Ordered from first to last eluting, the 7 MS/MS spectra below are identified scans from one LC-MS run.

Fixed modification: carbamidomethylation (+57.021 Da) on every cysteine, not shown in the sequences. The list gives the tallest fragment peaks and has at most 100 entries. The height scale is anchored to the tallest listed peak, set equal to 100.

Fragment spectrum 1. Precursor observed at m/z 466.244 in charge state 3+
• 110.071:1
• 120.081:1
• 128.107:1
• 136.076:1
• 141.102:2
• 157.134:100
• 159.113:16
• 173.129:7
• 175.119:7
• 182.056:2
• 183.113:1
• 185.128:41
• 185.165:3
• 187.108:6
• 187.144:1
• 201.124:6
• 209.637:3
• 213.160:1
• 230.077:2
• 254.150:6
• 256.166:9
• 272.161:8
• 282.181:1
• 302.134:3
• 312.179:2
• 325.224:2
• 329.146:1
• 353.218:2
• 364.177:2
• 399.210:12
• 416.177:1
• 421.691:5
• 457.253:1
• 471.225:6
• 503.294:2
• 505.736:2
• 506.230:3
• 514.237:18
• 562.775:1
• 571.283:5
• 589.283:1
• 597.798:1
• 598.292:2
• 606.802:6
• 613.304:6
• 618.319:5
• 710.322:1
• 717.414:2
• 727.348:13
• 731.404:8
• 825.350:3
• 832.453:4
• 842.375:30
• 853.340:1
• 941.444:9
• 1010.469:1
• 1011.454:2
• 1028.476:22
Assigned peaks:
imm H 110.071
a2+ 157.134
internal-SV-CO 159.113
y1+ 175.119
b2+ 185.128
internal-SV 187.108
internal-DN 230.077
internal-ALS-H2O 254.150
b3+ 256.166
internal-ALS 272.161
internal-SVD 302.134
y2+ 312.179
internal-VDN 329.146
y6++ 364.177
y3+ 399.210
internal-SVDN 416.177
y7++ 421.691
y8++ 471.225
y9-H2O++ 505.736
y9-NH3++ 506.230
y4+ 514.237
y10-NH3++ 562.775
y10++ 571.283
y11-H2O++ 597.798
y11-NH3++ 598.292
y11++ 606.802
y5+ 613.304
y6-NH3+ 710.322
y6+ 727.348
y7-NH3+ 825.350
y7+ 842.375
y8+ 941.444
y9-H2O+ 1010.469
y9-NH3+ 1011.454
y9+ 1028.476
Rank 1: AIALSVDNVDSHR
Assignment confidence: confident
Elemental formula: C58H97N19O21 | Protein: Peroxiredoxin (H16_A2819, Q0K7X4)
Probable second peptide in the scan: VTLDTNLR, charge 2, m/z 466.26; its peaks: b2+ 201.124, y4+ 503.294, y5+ 618.319, y6+ 731.404, y7+ 832.453

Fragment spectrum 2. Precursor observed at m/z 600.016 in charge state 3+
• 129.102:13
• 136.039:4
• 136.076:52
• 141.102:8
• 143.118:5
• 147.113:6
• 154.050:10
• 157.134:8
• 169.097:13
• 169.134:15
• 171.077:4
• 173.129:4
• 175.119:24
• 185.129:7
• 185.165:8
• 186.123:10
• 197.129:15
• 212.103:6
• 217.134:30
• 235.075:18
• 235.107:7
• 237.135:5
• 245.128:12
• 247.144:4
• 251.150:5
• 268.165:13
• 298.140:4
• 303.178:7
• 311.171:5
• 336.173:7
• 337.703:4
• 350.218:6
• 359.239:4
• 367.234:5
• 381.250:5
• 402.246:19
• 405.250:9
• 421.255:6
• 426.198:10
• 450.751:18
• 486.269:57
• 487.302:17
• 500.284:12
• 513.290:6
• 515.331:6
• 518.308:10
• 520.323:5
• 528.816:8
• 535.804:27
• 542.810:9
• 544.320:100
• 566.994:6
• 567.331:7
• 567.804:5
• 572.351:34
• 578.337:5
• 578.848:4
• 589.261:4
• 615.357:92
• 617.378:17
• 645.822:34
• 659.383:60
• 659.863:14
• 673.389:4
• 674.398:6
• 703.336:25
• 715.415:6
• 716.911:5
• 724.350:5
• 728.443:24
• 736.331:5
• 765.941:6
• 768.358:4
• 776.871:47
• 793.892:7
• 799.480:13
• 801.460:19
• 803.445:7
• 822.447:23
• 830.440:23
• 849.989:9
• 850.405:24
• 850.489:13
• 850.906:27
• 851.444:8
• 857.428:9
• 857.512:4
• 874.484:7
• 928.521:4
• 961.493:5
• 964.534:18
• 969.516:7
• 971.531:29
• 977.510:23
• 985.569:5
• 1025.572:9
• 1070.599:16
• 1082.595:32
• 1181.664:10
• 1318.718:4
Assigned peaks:
a2+ 169.134
y1+ 175.119
b2+ 197.129
b3+ 268.165
internal-PEA 298.140
internal-VIH 350.218
y3+ 359.239
b4+ 367.234
internal-PAVI 381.250
internal-AVIH 421.255
y5+ 487.302
b10++ 500.284
y11++ 513.290
internal-PAVIH 518.308
b11++ 535.804
y6+ 544.320
y18+++ 566.994
y18+++ iso1 567.331
y7+ 615.357
b6+ 617.378
y14++ 659.863
y8+ 728.443
y16++ 765.941
y9+ 799.480
y17++ 801.460
y18++ 849.989
y18++ iso1 850.489
y10+ 928.521
y11+ 1025.572
b11+ 1070.599
y12+ 1082.595
y13+ 1181.664
y14+ 1318.718
Rank 1: VPAVIHVGPEALAGGALAR
Assignment confidence: confident
Elemental formula: C81H136N24O22 | Protein: Phosphogluconate dehydratase (edd1, Q0KCF2)

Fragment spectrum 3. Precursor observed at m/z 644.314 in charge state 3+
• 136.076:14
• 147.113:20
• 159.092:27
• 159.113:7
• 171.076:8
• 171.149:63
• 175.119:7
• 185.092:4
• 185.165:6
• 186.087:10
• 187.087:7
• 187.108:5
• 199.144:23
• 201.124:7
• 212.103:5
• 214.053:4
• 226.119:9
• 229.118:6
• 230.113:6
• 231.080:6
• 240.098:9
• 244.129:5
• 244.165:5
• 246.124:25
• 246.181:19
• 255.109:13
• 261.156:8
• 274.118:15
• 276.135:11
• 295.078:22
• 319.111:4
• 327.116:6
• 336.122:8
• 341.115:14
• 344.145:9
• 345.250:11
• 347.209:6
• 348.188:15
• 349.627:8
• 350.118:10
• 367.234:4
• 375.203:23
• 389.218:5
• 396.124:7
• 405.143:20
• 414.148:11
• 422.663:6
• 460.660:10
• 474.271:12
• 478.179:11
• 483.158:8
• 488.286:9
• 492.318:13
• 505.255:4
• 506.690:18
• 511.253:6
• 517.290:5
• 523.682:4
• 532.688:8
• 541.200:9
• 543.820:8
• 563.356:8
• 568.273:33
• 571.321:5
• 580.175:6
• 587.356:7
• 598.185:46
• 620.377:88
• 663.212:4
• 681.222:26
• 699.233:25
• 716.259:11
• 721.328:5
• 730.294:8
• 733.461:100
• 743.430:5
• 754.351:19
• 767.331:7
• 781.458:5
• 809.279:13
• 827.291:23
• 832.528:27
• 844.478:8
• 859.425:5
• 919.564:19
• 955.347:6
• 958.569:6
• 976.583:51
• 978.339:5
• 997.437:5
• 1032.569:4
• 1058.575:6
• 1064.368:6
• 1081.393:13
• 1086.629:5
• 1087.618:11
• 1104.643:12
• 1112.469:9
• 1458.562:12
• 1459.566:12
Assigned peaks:
y1+ 147.113
internal-SV-CO 159.113
internal-VV-CO 171.149
internal-QG 186.087
internal-SV 187.108
internal-VV 199.144
internal-TQ-H2O 212.103
internal-GSV-H2O 226.119
internal-TQ 230.113
b2-CH4SO+ 231.080
internal-GSV 244.129
y2+ 246.181
internal-GAF 276.135
b2+ 295.078
internal-M(+15.99)TS 336.122
y3+ 345.250
y7++ 367.234
internal-GAFV 375.203
internal-IGAF 389.218
b3+ 396.124
b4+ 483.158
y4+ 492.318
y11-H2O++ 543.820
y5+ 563.356
b5-H2O+ 580.175
b5+ 598.185
y6+ 620.377
b6-H2O+ 681.222
b6+ 699.233
y7+ 733.461
b7-H2O+ 809.279
b7+ 827.291
y8+ 832.528
y9+ 919.564
b8+ 955.347
y10-H2O+ 958.569
y10+ 976.583
b10-H2O+ 1081.393
y11-H2O+ 1086.629
y11-NH3+ 1087.618
y11+ 1104.643
Rank 1: M(+15.99)M(+15.99)TSDTQQGSVIGAFVVK
Assignment confidence: confident
Elemental formula: C81H135N21O29S2 | Protein: ABC-type transporter, periplasmic component: HAAT family (H16_A3630, Q0K5N4)

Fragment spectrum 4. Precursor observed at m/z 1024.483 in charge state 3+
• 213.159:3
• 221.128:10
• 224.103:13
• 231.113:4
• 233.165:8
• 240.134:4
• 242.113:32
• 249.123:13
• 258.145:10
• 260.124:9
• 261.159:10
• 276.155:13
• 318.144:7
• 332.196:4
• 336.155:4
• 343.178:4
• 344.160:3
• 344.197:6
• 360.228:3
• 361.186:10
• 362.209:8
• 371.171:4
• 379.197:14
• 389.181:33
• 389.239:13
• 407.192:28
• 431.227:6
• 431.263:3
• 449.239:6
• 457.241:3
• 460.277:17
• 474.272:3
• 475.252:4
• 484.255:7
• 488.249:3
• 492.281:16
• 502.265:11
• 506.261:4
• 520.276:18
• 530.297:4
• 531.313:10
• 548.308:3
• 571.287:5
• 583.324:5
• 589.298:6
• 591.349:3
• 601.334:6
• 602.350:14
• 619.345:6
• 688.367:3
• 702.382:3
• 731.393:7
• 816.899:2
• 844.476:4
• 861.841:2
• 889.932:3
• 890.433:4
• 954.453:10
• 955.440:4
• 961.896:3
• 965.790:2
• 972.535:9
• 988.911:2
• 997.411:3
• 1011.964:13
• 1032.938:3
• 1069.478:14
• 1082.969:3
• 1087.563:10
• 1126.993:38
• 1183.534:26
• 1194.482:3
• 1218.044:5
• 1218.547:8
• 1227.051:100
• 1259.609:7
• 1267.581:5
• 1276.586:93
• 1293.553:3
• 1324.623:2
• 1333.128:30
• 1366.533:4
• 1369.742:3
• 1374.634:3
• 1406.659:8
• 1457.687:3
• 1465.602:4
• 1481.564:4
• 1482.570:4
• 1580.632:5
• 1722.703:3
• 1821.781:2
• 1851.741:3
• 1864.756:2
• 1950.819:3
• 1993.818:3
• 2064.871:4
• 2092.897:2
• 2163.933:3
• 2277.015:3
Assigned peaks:
internal-IV 213.159
internal-TF-CO 221.128
internal-TF-H2O 231.113
internal-FI-CO 233.165
b3-H2O+ 242.113
internal-TF 249.123
y2-H2O+ 258.145
b3+ 260.124
internal-FI 261.159
y2+ 276.155
internal-STF-H2O 318.144
internal-STF 336.155
internal-TFI-H2O 344.197
internal-FIV 360.228
internal-TFI 362.209
a4+ 379.197
b4-H2O+ 389.181
y3+ 389.239
b4+ 407.192
internal-STFI 449.239
y4+ 460.277
a5+ 492.281
b5-H2O+ 502.265
b5+ 520.276
y5+ 531.313
a6+ 591.349
b6-H2O+ 601.334
y6+ 602.350
b6+ 619.345
b7-H2O+ 688.367
y7+ 731.393
y8+ 844.476
y16++ 889.932
y16++ iso1 890.433
y17++ 954.453
y9+ 972.535
y18++ 1011.964
y19++ 1069.478
y10+ 1087.563
y20++ 1126.993
y21++ 1183.534
y22-H2O++ 1218.044
y22-NH3++ 1218.547
y22++ 1227.051
y12+ 1259.609
y23-H2O++ 1267.581
y23++ 1276.586
y24-NH3++ 1324.623
y24++ 1333.128
y13+ 1374.634
y25++ 1406.659
Rank 1: ASTFIVSIDDDEFTRDGDDQLEAAAIEK
Assignment confidence: confident
Elemental formula: C131H203N33O52 | Protein: Arginine/lysine/ornithine decarboxylase (ldcC, Q0K7L5)

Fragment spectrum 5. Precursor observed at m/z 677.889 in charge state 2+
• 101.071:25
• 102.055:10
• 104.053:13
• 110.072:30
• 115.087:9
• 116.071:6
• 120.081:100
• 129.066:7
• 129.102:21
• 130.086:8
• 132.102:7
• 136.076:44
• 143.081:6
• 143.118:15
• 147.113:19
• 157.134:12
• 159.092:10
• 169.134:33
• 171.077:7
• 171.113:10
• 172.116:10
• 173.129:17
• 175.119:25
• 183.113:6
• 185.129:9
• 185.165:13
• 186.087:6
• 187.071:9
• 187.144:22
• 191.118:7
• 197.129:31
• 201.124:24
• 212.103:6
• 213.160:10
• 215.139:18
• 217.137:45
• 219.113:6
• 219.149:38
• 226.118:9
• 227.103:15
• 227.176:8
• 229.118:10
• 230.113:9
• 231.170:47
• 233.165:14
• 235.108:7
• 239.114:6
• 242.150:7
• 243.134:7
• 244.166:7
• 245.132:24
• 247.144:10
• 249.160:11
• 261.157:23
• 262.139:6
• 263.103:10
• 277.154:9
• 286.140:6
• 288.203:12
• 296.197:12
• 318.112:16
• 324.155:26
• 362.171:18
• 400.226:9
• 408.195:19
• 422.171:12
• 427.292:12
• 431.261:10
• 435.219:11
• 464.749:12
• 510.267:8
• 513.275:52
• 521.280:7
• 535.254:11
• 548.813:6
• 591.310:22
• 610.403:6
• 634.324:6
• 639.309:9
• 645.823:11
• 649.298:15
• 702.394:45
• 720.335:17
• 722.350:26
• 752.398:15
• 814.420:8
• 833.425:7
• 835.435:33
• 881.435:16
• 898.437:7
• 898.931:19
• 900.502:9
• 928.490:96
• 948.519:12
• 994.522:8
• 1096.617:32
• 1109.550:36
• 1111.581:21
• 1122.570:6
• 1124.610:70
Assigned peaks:
imm E 102.055
imm F 120.081
y1+ 132.102
y2-H2O+ 213.160
y2+ 231.170
internal-PVV 296.197
internal-PEP 324.155
b7++ 400.226
y4+ 427.292
b8++ 464.749
b9++ 513.275
b6+ 702.394
b8+ 928.490
a10+ 1096.617
b10+ 1124.610
Rank 1: FGVRIEPEPVVL
Assignment confidence: confident
Elemental formula: C64H103N15O17 | Protein: UDP-N-acetylenolpyruvoylglucosamine reductase (murB, Q0K785)
Probable second peptide in the scan: FVDLELESFTR, charge 2, m/z 678.35; its peaks: y1+ 175.119, b2+ 247.144, b3+ 362.171, y4+ 510.267, y5+ 639.309, y6+ 752.398, y7+ 881.435, y8+ 994.522, y9+ 1109.550

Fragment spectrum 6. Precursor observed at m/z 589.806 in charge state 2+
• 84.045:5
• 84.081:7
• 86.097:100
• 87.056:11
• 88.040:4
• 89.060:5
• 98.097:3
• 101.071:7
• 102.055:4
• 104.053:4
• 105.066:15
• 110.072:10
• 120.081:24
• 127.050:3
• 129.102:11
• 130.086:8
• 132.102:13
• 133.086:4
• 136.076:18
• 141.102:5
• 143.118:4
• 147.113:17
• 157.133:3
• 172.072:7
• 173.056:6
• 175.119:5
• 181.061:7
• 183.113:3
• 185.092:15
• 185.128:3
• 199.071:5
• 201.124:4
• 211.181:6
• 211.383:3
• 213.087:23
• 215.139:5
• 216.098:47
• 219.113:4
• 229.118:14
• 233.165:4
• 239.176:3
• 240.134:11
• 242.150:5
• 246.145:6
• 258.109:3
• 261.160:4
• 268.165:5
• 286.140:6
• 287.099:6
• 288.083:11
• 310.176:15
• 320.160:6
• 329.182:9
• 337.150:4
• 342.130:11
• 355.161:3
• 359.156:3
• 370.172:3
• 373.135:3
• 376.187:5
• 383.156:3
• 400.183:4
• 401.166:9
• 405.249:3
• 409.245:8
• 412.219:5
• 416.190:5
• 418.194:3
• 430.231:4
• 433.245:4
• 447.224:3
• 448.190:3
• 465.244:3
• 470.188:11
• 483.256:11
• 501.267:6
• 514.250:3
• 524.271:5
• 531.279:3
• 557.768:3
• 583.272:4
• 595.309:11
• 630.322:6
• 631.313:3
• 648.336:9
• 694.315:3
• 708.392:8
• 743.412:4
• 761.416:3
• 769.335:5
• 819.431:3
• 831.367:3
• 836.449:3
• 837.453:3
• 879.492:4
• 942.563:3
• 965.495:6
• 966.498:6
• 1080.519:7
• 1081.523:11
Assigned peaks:
imm Q-NH3 84.045
imm L/I 86.097
imm N 87.056
imm D 88.040
imm Q 101.071
imm F 120.081
y1+ 132.102
b2-NH3+ 199.071
b2+ 216.098
y2-NH3+ 229.118
y2+ 246.145
y3-NH3+ 286.140
internal-DGN 287.099
internal-TAF 320.160
b3+ 329.182
internal-FLD 376.187
y4-H2O+ 400.183
y4-NH3+ 401.166
b4-H2O+ 412.219
y4+ 418.194
b4+ 430.231
internal-LTAF 433.245
internal-AFLD 447.224
b5-H2O+ 483.256
b5+ 501.267
y5-NH3+ 514.250
y5+ 531.279
b6-H2O+ 630.322
b6-NH3+ 631.313
b6+ 648.336
b7-H2O+ 743.412
b7+ 761.416
Rank 1: SQLTAFLDGNL
Assignment confidence: confident
Elemental formula: C52H83N13O18 | Protein: Thioredoxin (trxA, Q0K932)

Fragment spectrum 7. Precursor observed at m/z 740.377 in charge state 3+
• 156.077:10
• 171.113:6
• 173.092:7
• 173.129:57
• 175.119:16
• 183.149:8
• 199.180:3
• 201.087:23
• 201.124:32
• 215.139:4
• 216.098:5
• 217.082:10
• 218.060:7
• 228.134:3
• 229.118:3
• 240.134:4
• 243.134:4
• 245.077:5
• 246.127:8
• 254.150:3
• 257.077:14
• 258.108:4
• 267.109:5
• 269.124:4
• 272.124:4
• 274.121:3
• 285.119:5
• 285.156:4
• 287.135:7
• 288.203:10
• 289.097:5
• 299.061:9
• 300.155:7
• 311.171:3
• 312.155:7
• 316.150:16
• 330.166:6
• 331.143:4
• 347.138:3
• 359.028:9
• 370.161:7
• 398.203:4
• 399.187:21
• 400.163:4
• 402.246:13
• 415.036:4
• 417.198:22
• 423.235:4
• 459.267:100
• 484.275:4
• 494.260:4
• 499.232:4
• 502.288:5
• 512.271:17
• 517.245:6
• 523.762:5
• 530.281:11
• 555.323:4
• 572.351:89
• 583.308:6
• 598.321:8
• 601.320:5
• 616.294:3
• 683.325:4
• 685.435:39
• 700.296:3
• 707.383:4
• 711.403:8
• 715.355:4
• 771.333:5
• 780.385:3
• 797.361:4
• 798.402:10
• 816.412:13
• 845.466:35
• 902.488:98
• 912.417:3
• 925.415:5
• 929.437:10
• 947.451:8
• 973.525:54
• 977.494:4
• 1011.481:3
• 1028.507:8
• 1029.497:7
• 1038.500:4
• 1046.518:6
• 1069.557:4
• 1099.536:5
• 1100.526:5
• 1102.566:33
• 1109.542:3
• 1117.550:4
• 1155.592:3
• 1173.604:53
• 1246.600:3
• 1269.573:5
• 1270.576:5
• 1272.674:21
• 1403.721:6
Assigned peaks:
internal-VA 171.113
internal-AE-CO 173.092
a2+ 173.129
y1+ 175.119
internal-AE 201.087
b2+ 201.124
internal-TI 215.139
internal-NT 216.098
internal-DT 217.082
internal-GC 218.060
internal-NL 228.134
internal-LD 229.118
internal-CI-CO 246.127
internal-EAG 258.108
internal-ANT-H2O 269.124
internal-AEA 272.124
internal-CI 274.121
internal-LGN 285.156
internal-ANT 287.135
y2+ 288.203
internal-AGC 289.097
internal-VAE 300.155
internal-LDT-H2O 312.155
b3+ 316.150
internal-LDT 330.166
internal-GCI 331.143
internal-NTM 347.138
b4-H2O+ 399.187
y3+ 402.246
b4+ 417.198
y7++ 423.235
y4+ 459.267
a5+ 502.288
b5-H2O+ 512.271
b5+ 530.281
y5-NH3+ 555.323
y5+ 572.351
b6-H2O+ 583.308
b6+ 601.320
y6+ 685.435
b7+ 715.355
b8-H2O+ 798.402
b8+ 816.412
y7+ 845.466
y8+ 902.488
b9-H2O+ 929.437
b9+ 947.451
y9+ 973.525
b10-H2O+ 1028.507
b10-NH3+ 1029.497
b10+ 1046.518
b11-H2O+ 1099.536
b11-NH3+ 1100.526
y10+ 1102.566
b11+ 1117.550
y11-H2O+ 1155.592
y11+ 1173.604
b12+ 1246.600
y12+ 1272.674
y13+ 1403.721
Rank 1: SLDTIANTMVAEAGCILGNLR
Assignment confidence: confident
Elemental formula: C92H159N27O32S2 | Protein: FAD-binding oxidoreductase (glcD3, Q0KBU8)

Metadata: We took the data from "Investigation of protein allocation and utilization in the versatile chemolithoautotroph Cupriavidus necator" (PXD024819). Taxon: Cupriavidus necator H16. Sample conditions: strain: H16 (DSM 428); genome: GCA_000009285.2; material: whole cells; setting: chemostat steady state; medium: minimal medium, ammonium limitation (fructose carbon source); dilution rate: 0.20 per hour. The digest was prepared with trypsin. The peptide ions were fragmented by HCD; the mass spectrometer was Q Exactive HF.